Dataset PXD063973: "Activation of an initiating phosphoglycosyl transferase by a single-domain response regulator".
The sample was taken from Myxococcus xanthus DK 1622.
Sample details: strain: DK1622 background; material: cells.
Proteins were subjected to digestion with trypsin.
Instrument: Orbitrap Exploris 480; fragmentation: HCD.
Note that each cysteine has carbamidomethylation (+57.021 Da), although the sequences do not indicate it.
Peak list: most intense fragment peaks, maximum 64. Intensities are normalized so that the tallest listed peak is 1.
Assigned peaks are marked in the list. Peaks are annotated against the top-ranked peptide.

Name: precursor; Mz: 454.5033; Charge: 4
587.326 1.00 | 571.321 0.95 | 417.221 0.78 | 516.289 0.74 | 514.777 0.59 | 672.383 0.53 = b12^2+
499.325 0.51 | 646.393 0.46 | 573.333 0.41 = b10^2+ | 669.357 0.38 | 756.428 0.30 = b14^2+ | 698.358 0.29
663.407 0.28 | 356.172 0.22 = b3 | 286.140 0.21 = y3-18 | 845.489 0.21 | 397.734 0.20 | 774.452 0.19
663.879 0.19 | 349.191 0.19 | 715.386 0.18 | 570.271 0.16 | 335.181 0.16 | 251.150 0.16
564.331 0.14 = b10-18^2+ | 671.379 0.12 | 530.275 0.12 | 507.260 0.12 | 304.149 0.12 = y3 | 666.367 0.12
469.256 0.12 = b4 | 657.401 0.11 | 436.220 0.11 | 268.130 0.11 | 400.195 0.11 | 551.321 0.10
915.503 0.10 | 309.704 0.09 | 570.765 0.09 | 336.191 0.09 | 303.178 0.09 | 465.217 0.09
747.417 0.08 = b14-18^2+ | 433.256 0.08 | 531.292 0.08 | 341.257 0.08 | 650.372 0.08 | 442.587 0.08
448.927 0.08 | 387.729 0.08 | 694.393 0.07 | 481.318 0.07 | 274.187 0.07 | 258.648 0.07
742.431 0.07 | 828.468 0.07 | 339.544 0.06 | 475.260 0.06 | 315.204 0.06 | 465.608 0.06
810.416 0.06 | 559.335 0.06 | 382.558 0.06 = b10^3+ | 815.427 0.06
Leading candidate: AFHLKPRPPTPTPAPTS
Match confidence: fairly high
Molecular formula: C84H131N23O22
Error: +0.1 ppm
Matched intensity: 17%
Cleavages seen: 5 of 16
From protein: Response regulator (MXAN_0732, Q1DEC5)
Organism: Myxococcus xanthus
Stretches of unproven order: A1-H3, K5-T10, P11-T12, P13-A14, P15-S17
Apparently also in the isolation window: KLVTGFQAVNQR/3 at m/z 454.26, with y2 303.178, b3 341.257, y3 417.221, b5 499.325, y4 516.289, y5 587.326, b6 646.393, y6 715.386, b7 774.452, b8 845.489